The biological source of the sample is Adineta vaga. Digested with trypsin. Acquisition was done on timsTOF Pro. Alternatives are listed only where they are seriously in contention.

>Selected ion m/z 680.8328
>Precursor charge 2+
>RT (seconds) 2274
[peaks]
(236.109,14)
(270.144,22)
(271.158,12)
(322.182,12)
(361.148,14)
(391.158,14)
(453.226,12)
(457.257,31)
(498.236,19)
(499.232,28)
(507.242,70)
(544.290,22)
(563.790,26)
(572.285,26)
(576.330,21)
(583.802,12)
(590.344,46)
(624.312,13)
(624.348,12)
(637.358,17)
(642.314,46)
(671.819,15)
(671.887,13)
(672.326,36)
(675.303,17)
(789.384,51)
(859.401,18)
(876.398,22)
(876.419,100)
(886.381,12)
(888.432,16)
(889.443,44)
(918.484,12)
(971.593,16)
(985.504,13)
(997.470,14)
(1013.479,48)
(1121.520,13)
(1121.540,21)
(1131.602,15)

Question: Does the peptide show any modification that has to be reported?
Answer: Yes, the peptide carries carbamidomethylation on C9.

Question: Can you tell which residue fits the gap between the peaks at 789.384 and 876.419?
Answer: The two peaks differ by 87.035; this matches serine (S), residue mass 87.032.

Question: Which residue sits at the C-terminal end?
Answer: That is arginine (R).

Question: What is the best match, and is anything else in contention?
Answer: AYIHSFGIC(cam)HR
How sure: 0.99

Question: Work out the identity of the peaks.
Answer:
ion	m/z
y8-H2O++	498.236
y8++	507.242
a5+	544.290
y9++	563.790
b5+	572.285
y5+	642.314
p-NH3++	672.326
y6+	789.384
y7-NH3+	859.401
y7+	876.419
y8+	1013.479

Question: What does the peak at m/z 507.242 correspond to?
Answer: mz=507.242; ion=y8++; description=the last 8 residues (HSFGICHR), charge 2+

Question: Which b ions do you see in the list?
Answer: b5.

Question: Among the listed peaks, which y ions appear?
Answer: y5, y6, y7, y8 and y9.

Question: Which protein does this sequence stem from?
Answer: Protein kinase domain-containing protein (XAT740_LOCUS58288, A0A816G2M7, Adineta ricciae), residues 163 to 173 (shared; other genes: 10).